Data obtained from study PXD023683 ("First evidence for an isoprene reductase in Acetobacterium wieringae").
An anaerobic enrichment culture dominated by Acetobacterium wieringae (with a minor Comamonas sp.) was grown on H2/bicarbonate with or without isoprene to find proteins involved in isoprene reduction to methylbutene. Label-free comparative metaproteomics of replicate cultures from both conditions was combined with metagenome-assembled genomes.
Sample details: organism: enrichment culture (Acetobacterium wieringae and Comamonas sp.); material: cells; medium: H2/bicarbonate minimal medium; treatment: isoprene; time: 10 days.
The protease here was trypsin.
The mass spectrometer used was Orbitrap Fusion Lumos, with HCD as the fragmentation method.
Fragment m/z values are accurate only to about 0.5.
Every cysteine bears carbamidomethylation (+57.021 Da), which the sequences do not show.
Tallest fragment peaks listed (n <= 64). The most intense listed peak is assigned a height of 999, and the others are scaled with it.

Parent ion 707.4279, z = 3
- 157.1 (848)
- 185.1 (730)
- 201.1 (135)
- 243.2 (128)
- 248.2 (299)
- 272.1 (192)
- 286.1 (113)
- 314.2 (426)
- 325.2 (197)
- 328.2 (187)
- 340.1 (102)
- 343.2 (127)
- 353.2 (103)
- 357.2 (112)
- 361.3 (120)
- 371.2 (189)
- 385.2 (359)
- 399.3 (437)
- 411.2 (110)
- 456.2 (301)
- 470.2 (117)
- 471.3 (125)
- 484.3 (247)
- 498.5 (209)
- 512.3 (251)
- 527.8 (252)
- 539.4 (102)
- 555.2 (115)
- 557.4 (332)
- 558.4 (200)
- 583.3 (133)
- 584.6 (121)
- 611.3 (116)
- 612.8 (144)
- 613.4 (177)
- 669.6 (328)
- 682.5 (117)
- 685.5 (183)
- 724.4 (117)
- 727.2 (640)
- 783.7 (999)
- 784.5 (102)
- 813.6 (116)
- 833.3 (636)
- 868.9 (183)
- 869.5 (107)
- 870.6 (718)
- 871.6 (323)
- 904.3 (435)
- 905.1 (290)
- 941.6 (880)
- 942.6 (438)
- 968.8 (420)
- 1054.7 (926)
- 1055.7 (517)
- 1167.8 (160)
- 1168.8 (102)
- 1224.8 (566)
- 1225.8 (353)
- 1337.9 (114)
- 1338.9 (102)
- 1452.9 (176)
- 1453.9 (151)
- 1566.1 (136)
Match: ALEAAVIDLGIIAGQKPVITK (prob. 99%)
Theoretical neutral mass: 2119.2616 Da | Intensity explained: 78%
Explained peaks: 157.1 [a2], 185.1 [b2], 248.2 [y2], 286.1 [a3], 314.2 [b3], 343.2 [y3-18 or y6^2], 357.2 [a4], 361.3 [y3], 385.2 [b4], 456.2 [b5], 471.3 [y9^2], 527.8 [y10^2], 539.4 [y5-18], 555.2 [b6], 557.4 [y5], 584.6 [y11^2], 613.4 [y12^2], 669.6 [y13^2], 685.5 [y6], 727.2 [y14^2], 783.7 [y15^2], 813.6 [y7], 833.3 [y16^2], 868.9 [y17^2], 870.6 [y8], 871.6 [y8 iso1], 904.3 [y18^2], 941.6 [y9], 942.6 [y9 iso1], 968.8 [y19^2], 1054.7 [y10], 1055.7 [y10 iso1], 1167.8 [y11], 1168.8 [y11 iso1], 1224.8 [y12], 1225.8 [y12 iso1], 1337.9 [y13], 1338.9 [y13 iso1], 1452.9 [y14], 1453.9 [y14 iso1]